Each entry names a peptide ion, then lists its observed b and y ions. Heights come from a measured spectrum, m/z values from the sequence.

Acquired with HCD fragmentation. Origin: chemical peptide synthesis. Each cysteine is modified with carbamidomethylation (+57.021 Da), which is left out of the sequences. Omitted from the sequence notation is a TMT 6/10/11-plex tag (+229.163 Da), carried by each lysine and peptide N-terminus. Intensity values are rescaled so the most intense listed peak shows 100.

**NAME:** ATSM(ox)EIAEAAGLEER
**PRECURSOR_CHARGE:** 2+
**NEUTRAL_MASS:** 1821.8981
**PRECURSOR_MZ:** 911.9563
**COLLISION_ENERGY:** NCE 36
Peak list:
m/z:175.119 h:90 annotation:y1+
m/z:301.207 h:91 annotation:b1+
m/z:304.162 h:100 annotation:y2+
m/z:402.255 h:47 annotation:b2+
m/z:433.204 h:10 annotation:y3+
m/z:489.287 h:38 annotation:b3+
m/z:546.288 h:7 annotation:y4+
m/z:603.310 h:19 annotation:y5+
m/z:636.322 h:6 annotation:b4+
m/z:674.347 h:18 annotation:y6+
m/z:745.384 h:59 annotation:y7+
m/z:765.365 h:20 annotation:b5+
m/z:874.427 h:13 annotation:y8+
m/z:878.449 h:11 annotation:b6+
m/z:945.464 h:32 annotation:y9+
m/z:949.486 h:6 annotation:b7+
m/z:1058.548 h:25 annotation:y10+
m/z:1078.529 h:7 annotation:b8+
m/z:1149.566 h:4 annotation:b9+
m/z:1187.590 h:16 annotation:y11+
m/z:1220.603 h:2 annotation:b10+
m/z:1277.625 h:2 annotation:b11+
$$$$

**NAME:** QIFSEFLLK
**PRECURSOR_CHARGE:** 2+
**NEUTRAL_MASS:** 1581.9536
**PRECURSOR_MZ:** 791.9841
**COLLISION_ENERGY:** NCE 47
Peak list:
m/z:358.229 h:100 annotation:b1+
m/z:376.276 h:32 annotation:y1+
m/z:471.313 h:29 annotation:b2+
m/z:489.360 h:15 annotation:y2+
m/z:602.444 h:6 annotation:y3+
m/z:618.381 h:15 annotation:b3+
m/z:705.413 h:12 annotation:b4+
m/z:749.512 h:4 annotation:y4+
m/z:834.456 h:15 annotation:b5+
m/z:965.587 h:1 annotation:y6+
m/z:981.524 h:6 annotation:b6+
m/z:1094.608 h:1 annotation:b7+
m/z:1112.655 h:1 annotation:y7+
$$$$

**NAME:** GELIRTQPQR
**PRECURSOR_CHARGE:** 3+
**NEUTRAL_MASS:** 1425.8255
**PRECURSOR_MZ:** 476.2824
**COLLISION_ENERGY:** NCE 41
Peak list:
m/z:175.119 h:74 annotation:y1+
m/z:287.192 h:18 annotation:b1+
m/z:399.755 h:10 annotation:b5++
m/z:400.230 h:51 annotation:y3+
m/z:416.234 h:89 annotation:b2+
m/z:450.279 h:16 annotation:b6++
m/z:506.307 h:16 annotation:y8++
m/z:514.309 h:52 annotation:b7++
m/z:529.318 h:100 annotation:b3+
m/z:626.864 h:13 annotation:b9++
m/z:629.337 h:49 annotation:y5+
m/z:642.402 h:33 annotation:b4+
$$$$

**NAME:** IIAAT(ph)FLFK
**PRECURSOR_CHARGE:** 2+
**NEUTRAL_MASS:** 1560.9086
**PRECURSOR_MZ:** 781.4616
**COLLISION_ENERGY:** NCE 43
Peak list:
m/z:343.254 h:100 annotation:b1+
m/z:376.276 h:44 annotation:y1+
m/z:456.338 h:57 annotation:b2+
m/z:523.344 h:40 annotation:y2+
m/z:527.375 h:45 annotation:b3+
m/z:598.413 h:17 annotation:b4+
m/z:636.428 h:17 annotation:y3+
m/z:783.497 h:15 annotation:y4+
$$$$

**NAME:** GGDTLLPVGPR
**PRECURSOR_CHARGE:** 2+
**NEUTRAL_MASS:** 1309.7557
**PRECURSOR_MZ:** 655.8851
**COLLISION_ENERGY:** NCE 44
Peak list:
m/z:175.119 h:30 annotation:y1+
m/z:272.172 h:23 annotation:y2+
m/z:329.193 h:28 annotation:y3+
m/z:344.213 h:8 annotation:b2+
m/z:428.262 h:6 annotation:y4+
m/z:459.240 h:100 annotation:b3+
m/z:525.314 h:41 annotation:y5+
m/z:560.288 h:90 annotation:b4+
m/z:638.398 h:10 annotation:y6+
m/z:673.372 h:98 annotation:b5+
m/z:751.482 h:7 annotation:y7+
m/z:786.456 h:51 annotation:b6+
m/z:852.530 h:39 annotation:y8+
m/z:883.509 h:4 annotation:b7+
m/z:967.557 h:1 annotation:y9+
m/z:982.577 h:2 annotation:b8+
m/z:1024.579 h:2 annotation:y10+
$$$$